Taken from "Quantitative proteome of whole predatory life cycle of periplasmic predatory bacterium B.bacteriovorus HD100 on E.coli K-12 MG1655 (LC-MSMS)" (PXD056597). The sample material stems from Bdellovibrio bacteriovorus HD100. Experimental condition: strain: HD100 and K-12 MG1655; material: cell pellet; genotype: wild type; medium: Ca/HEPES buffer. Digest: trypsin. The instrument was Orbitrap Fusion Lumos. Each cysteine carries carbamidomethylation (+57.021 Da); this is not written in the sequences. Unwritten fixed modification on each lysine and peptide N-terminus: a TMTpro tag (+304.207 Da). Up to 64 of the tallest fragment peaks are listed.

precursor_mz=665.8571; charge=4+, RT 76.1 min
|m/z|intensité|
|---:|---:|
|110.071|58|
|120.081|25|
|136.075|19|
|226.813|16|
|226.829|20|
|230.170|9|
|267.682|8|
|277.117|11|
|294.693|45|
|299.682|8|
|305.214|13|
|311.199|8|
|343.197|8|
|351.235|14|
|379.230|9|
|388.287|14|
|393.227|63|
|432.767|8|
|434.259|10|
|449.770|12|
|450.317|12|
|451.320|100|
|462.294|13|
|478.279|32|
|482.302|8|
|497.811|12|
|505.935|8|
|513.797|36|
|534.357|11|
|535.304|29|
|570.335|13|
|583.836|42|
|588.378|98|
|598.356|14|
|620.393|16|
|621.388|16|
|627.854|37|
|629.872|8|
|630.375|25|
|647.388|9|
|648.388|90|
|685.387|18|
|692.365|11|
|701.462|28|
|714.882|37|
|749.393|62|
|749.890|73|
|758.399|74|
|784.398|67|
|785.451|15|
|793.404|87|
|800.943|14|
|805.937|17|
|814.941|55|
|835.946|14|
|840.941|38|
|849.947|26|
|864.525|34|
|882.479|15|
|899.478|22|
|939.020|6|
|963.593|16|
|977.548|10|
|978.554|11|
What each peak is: 451.32: y1, 598.36: y2, 299.68: y2²⁺, 685.39: y3, 343.20: y3²⁺, 462.29: b3²⁺, 497.81: b4²⁺, 583.84: b6²⁺, 714.88: b8²⁺, 758.40: b9²⁺, 814.94: b10²⁺, 534.36: y2-CH4SO, 267.68: y2-CH4SO²⁺, 621.39: y3-CH4SO, 311.20: y3-CH4SO²⁺, 749.39: b9-H2O²⁺, 749.89: b9-NH3²⁺, 805.94: b10-H2O²⁺, 120.08: immonium F, 305.21: intact tag
Proposed sequence: ADKAGDFDSLFEASM[+15.9949]K
Estimated probability: 99%
Modified residues: oxidation on M15
Monoisotopic mass: 2659.3985 Da
Share of listed intensity explained: 35%
Source protein: Small ribosomal subunit protein bS1 (rpsA, Q6MP05)
Position in protein: 33-48
Species: Bdellovibrio bacteriovorus
Measured neutral mass: 2659.399 Da
Stretches of unproven order: A1-K3, G5-D6, F7-D8, F11-A13
Probably mixed in: ETIHLGALDEDSIVYIHK (4+), giving 535.30: b2, 588.38: y2, 648.39: b3, 701.46: y3, 785.45: b4, 864.53: y4, 963.59: y5